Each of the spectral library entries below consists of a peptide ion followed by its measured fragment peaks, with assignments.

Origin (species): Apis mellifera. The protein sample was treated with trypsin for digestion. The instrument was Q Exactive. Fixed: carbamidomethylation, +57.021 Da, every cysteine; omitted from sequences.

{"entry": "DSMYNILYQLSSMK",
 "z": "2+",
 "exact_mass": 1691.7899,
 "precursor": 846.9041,
 "mass": [110.072, 120.081, 129.102, 130.086, 136.076, 143.082, 147.113, 175.072, 185.056, 191.085, 200.139, 203.066, 219.079, 228.134, 242.150, 249.160, 267.116, 270.146, 277.155, 278.113, 288.101, 292.129, 295.111, 306.111, 316.096, 334.106, 341.220, 346.175, 365.184, 391.196, 402.170, 403.129, 405.213, 409.153, 410.204, 434.207, 452.216, 459.257, 479.159, 497.169, 518.296, 555.298, 565.302, 566.192, 594.184, 611.211, 675.345, 676.335, 679.273, 693.360, 707.269, 724.297, 820.376, 828.496, 838.406, 856.421, 951.494, 952.483, 969.506, 979.485, 1082.590, 1196.631, 1342.656, 1359.700],
 "intensity": [5, 6, 9, 6, 33, 3, 11, 8, 5, 4, 7, 12, 4, 10, 3, 3, 9, 3, 4, 21, 5, 16, 6, 5, 40, 18, 7, 7, 20, 9, 3, 4, 16, 10, 5, 4, 42, 4, 3, 7, 6, 10, 31, 8, 8, 5, 6, 17, 4, 28, 5, 12, 3, 25, 3, 78, 5, 5, 100, 2, 28, 39, 3, 12],
 "label": ["", "", "y_1-H2O", "y_1-NH3", "Y immonium", "", "y_1", "a_2", "b_2-H2O", "internal SM-CO", "internal NI-CO", "b_2", "internal SM", "internal NI", "internal QL", "internal LY-CO", "internal MY-CO", "", "internal LY", "internal YN", "", "internal YQ", "internal MY", "a_3", "b_3-H2O", "b_3", "internal NIL", "", "y_3", "internal YNI", "", "", "internal LYQ", "internal MYN", "", "y_4-H2O", "y_4", "", "b_4-H2O", "b_4", "internal ILYQ", "", "y_5", "", "b_5-NH3", "b_5", "y_6-H2O", "y_6-NH3", "", "y_6", "b_6-NH3", "b_6", "", "", "y_7-H2O", "y_7", "y_8-H2O", "y_8-NH3", "y_8", "", "y_9", "y_10", "", "y_11"]}
Chance of being right: 0.99

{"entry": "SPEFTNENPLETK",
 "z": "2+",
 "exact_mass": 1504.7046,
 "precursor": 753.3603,
 "mass": [120.081, 129.102, 130.086, 147.113, 157.097, 167.081, 183.150, 185.092, 199.107, 211.144, 216.099, 227.102, 230.151, 231.112, 244.093, 248.160, 249.122, 259.108, 278.115, 286.140, 296.124, 314.134, 325.188, 340.187, 359.191, 374.170, 377.204, 433.208, 441.233, 454.228, 459.182, 461.202, 475.217, 490.285, 544.239, 553.230, 562.250, 569.326, 587.339, 669.322, 701.386, 707.874, 709.833, 781.333, 798.364, 805.338, 815.319, 830.423, 881.389, 902.345, 919.376, 927.423, 944.465, 945.453, 1027.496, 1028.487, 1045.513, 1174.556, 1175.576, 1192.580, 1255.707, 1303.593, 1321.615, 1322.599],
 "intensity": [9, 14, 8, 9, 53, 5, 6, 52, 14, 8, 3, 31, 6, 6, 9, 33, 11, 3, 3, 3, 20, 63, 6, 18, 22, 9, 13, 14, 9, 8, 4, 9, 3, 7, 4, 4, 2, 8, 100, 3, 30, 3, 3, 4, 5, 4, 3, 22, 2, 4, 16, 4, 33, 14, 3, 11, 77, 8, 3, 68, 3, 7, 24, 4],
 "label": ["F immonium", "y_1-H2O", "y_1-NH3", "y_1", "a_2", "b_2-H2O", "internal PL-CO", "b_2", "internal PE-CO", "internal PL", "internal TN", "internal PE", "y_2-H2O", "internal FT-H2O", "internal NE", "y_2", "internal FT", "", "", "a_3", "b_3-H2O", "b_3", "internal NPL", "internal PLE", "y_3-H2O", "internal PEF", "y_3", "a_4", "internal PLET", "internal ENPL", "internal TNEN", "b_4", "internal PEFT", "y_4", "b_5-H2O", "", "b_5", "y_5-H2O", "y_5", "", "y_6", "", "", "", "", "b_7", "", "y_7", "", "b_8-NH3", "b_8", "", "y_8", "", "y_9-H2O", "y_9-NH3", "y_9", "", "", "y_10", "", "", "y_11", ""]}
Chance of being right: 0.99

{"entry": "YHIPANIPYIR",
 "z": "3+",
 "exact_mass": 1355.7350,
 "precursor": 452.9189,
 "mass": [110.072, 120.081, 129.102, 130.065, 130.086, 136.076, 147.113, 169.097, 175.086, 175.119, 183.149, 199.180, 200.839, 204.134, 211.144, 233.128, 235.108, 249.159, 251.148, 255.146, 261.123, 263.103, 268.165, 271.175, 273.134, 277.154, 283.139, 284.103, 288.202, 301.129, 315.176, 317.218, 324.228, 371.240, 376.196, 383.190, 396.218, 414.212, 414.270, 434.238, 451.266, 468.280, 496.273, 497.277, 527.350, 528.357, 531.291, 548.319, 582.300, 583.260, 640.437, 641.438, 668.344, 696.343, 1117.827],
 "intensity": [5, 11, 5, 3, 3, 5, 4, 2, 3, 13, 7, 1, 6, 10, 4, 8, 24, 3, 1, 1, 11, 6, 1, 4, 3, 2, 6, 4, 6, 29, 1, 3, 1, 1, 4, 3, 4, 51, 16, 3, 17, 2, 1, 4, 3, 6, 8, 100, 4, 7, 1, 4, 4, 14, 1],
 "label": ["H immonium", "", "", "", "", "Y immonium", "", "internal PA", "", "y_1", "internal IP-CO", "", "", "", "internal IP", "internal PY-CO", "", "internal YI-CO", "internal HI", "", "internal PY", "", "", "y_2-NH3", "a_2", "internal YI", "internal PAN", "", "y_2", "b_2", "", "", "", "", "", "", "b_7-H2O²⁺", "b_3", "", "y_3-NH3", "y_3", "", "", "", "", "", "y_4-NH3", "y_4", "b_5", "", "", "", "", "b_6", ""]}
Chance of being right: 0.99